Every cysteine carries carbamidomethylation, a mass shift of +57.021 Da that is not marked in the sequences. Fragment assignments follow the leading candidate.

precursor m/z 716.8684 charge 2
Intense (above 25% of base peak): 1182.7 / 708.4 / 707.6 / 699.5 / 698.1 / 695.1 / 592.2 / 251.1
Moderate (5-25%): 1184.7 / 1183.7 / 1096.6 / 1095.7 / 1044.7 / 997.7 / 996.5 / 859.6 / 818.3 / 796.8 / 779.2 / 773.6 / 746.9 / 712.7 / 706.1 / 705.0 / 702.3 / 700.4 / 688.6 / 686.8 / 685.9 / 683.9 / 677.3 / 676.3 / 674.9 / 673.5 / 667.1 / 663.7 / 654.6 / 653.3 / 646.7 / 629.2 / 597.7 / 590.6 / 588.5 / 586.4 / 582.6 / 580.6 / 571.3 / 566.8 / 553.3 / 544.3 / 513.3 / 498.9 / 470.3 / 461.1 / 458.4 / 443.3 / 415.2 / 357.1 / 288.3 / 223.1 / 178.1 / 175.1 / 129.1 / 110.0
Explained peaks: y1 (175.1) | y7 (859.6) | y8 (996.5) | y8^2 (498.9) | y9 (1095.7) | y10 (1182.7) | b2 (251.1) | b6 (702.3) | b7 (773.6) | y4-H2O (513.3) | a2 (223.1) | prec-H2O^2 (707.6) | y8 M+1 (997.7) | y10 M+1 (1183.7)
Top candidate: HLSVHQAEQVER
Confidence: 99%
Modified residues: none; Elemental formula: C60H97N21O20; Bond coverage: 7 of 11; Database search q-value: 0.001; Organism: Toxoplasma gondii; Residues whose order the peaks leave open: H1-L2, E8-E11

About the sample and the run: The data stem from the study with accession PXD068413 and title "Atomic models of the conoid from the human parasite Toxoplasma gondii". The biological source of the sample is Toxoplasma gondii. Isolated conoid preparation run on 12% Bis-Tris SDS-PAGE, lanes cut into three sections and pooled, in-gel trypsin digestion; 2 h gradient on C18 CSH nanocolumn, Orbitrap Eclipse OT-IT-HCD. Digestion of the proteins employed trypsin. Spectrometer: Orbitrap Eclipse. Fragment tolerance: 0.5 m/z.